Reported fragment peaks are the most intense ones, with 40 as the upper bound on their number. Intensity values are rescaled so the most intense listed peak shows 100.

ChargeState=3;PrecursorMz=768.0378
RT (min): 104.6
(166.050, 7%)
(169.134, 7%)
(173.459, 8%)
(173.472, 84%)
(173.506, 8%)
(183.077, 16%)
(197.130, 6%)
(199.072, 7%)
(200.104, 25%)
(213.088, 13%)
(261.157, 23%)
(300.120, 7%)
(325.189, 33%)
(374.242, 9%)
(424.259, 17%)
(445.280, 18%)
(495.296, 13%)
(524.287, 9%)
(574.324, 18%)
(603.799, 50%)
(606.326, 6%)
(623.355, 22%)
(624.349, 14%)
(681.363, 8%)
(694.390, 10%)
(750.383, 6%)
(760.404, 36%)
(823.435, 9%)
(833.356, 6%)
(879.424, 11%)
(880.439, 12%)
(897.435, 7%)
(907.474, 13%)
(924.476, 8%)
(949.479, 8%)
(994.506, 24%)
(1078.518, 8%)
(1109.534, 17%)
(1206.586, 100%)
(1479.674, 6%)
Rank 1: AQPVQVAEGSEPDSFWEALGGK - high
Modifications: none
Elemental formula: C102H152N26O35
Monoisotopic mass: 2301.0913 Da
Error: +0.1 ppm
Intensity explained: 74%
Backbone bonds with an ion: 14 of 21
Fragment annotation: 1206.586 -> y11, 603.799 -> y11^2, 760.404 -> y7, 325.189 -> int QPV, 200.104 -> b2, 994.506 -> y9, 261.157 -> y3, 623.355 -> b6, 445.280 -> y5, 574.324 -> y6, 424.259 -> int PVQV, 1109.534 -> y10, 183.077 -> b2-NH3, 495.296 -> int PVQVA, 907.474 -> y8, 213.088 -> int PD, 694.390 -> b7, 524.287 -> b5, 823.435 -> b8, 374.242 -> y4, 1078.518 -> b11-H2O, 949.479 -> b10-H2O, 300.120 -> int PDS, 169.134 -> int PV-CO, 197.130 -> int PV, 1479.674 -> y14, 606.326 -> b6-NH3

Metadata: Source organism: Sus scrofa. Peptides were produced with trypsin as the protease. Which instrument? Orbitrap Fusion.